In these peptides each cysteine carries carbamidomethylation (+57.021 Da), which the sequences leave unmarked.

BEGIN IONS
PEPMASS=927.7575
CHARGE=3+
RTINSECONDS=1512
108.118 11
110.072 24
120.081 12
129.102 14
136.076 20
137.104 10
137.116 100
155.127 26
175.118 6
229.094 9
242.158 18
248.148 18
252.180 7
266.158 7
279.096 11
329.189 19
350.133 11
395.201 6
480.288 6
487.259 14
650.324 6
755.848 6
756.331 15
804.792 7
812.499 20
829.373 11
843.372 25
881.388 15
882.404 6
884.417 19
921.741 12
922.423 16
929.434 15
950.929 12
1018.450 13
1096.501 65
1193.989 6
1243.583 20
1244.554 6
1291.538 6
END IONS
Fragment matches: y1-H2O = 137.12, y10 = 1096.50, y1 = 155.13, b13++ = 843.37, imm. H = 110.07, y11 = 1243.58, imm. Y = 136.08, y3 = 329.19, y8 = 884.42, y2 = 242.16, b2-H2O = 248.15, b7 = 881.39, y5 = 487.26, b8 = 1018.45, y16++ = 950.93, imm. F = 120.08, precursor-H2O+++ = 921.74, internal DFS = 350.13, b2 = 266.16, y6 = 650.32, y15++ = 882.40, b3 = 395.20
Assignment: K[+8.0142]EELEEDHK[+8.0142]CSHFPDFSYSASSK[+8.0142] 99%
PTMs: a heavy SILAC label on K1, a heavy SILAC label on K9 and a heavy SILAC label on K23
Formula: C101[13C]18H173N25[15N]6O43S
Precursor error: +2.0 ppm
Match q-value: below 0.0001
Taxon: Homo sapiens
Neutral mass: 2780.251 Da

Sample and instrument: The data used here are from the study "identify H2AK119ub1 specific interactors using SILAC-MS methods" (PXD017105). The biological source of the sample is Homo sapiens. Protease used: trypsin. Instrument: Q Exactive (fragmentation by HCD).